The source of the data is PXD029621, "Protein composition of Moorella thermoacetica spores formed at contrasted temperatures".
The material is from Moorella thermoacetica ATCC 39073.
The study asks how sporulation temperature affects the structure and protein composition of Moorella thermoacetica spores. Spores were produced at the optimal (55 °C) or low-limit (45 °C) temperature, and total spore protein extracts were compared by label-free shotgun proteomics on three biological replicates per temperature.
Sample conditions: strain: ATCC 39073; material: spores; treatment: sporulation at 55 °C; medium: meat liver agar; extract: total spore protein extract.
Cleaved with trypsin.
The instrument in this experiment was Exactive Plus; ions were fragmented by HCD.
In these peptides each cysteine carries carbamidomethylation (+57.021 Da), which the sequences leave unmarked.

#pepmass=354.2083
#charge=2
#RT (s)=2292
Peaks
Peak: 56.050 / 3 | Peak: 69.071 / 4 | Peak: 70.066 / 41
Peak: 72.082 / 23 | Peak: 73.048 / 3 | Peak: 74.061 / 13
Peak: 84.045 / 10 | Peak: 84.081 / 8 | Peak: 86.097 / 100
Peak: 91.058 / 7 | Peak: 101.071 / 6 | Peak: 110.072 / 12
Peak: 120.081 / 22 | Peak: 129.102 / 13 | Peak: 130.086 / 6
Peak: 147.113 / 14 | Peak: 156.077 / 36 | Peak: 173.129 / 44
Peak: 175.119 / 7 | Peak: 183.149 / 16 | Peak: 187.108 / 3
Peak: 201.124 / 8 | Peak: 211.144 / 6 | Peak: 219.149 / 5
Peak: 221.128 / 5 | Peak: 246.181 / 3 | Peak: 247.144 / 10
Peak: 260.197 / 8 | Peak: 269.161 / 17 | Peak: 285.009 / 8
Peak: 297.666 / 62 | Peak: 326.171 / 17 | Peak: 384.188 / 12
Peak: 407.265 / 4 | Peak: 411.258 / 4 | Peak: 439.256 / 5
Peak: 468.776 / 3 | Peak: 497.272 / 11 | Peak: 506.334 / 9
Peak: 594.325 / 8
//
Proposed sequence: LSVGGFK (0.75)
Interpreted peaks:
ion	m/z
y1	147.113
y6	594.325
y6 2+	297.666
b2	201.124
y1-H2O	129.102
y1-NH3	130.086
a2	173.129
int SV	187.108
immonium V	72.082
immonium K-NH3	84.081
immonium L/I	86.097
immonium F	120.081